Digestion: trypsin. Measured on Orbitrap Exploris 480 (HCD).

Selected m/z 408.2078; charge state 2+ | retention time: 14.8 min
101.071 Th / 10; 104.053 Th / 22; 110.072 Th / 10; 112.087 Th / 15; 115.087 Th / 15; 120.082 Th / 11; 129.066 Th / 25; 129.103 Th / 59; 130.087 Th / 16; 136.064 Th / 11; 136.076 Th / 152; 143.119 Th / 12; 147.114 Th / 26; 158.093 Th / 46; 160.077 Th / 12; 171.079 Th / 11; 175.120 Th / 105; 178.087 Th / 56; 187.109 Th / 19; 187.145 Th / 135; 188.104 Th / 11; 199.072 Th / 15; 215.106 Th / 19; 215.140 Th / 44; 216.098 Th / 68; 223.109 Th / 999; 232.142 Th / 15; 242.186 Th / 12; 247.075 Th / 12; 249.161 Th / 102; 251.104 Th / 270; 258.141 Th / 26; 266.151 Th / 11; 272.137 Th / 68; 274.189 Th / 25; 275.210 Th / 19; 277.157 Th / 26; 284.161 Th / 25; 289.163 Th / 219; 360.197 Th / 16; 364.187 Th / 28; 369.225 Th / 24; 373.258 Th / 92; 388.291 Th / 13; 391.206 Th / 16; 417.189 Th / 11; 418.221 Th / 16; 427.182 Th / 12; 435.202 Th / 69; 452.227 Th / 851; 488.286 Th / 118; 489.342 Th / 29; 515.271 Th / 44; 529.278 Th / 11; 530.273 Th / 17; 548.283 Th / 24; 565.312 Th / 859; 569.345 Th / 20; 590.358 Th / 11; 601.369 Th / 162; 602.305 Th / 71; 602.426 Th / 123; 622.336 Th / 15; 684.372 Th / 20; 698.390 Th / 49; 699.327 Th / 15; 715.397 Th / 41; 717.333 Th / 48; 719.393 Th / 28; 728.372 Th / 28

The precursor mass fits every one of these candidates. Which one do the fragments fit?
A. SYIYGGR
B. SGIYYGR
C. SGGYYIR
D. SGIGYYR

Answer: A (SYIYGGR). Matched b and y ions stand at 8 for A, 4 for B, 2 for C and 3 for D.

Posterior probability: 99%
Fragment ions: 112.087 R-NH3 immonium, 136.076 Y immonium, 158.093 y1-NH3+, 175.120 y1+, 223.109 a2+, 232.142 y2+, 249.161 internal YI-CO, 251.104 b2+, 272.137 y3-NH3+, 277.157 internal YI, 289.163 y3+, 364.187 b3+, 435.202 y4-NH3+, 452.227 y4+, 548.283 y5-NH3+, 565.312 y5+, 728.372 y6+